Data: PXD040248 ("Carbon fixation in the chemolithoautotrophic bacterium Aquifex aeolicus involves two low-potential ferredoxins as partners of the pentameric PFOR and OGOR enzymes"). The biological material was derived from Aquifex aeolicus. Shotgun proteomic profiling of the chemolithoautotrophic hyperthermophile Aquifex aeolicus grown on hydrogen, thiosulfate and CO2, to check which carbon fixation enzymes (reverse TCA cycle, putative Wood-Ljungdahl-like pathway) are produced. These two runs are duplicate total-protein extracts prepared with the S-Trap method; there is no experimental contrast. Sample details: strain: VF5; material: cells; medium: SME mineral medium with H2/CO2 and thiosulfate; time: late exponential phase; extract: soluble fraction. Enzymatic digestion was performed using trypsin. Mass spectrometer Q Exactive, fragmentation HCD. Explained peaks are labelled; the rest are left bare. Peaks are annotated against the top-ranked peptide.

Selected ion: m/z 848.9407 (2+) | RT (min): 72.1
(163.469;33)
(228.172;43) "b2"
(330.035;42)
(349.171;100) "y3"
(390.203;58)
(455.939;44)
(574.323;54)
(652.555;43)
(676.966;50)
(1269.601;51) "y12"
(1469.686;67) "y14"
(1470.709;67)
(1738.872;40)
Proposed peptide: KVSLGDGSQITYVSDK
Match confidence: tentative, 60%
Observed mass: 1695.867 Da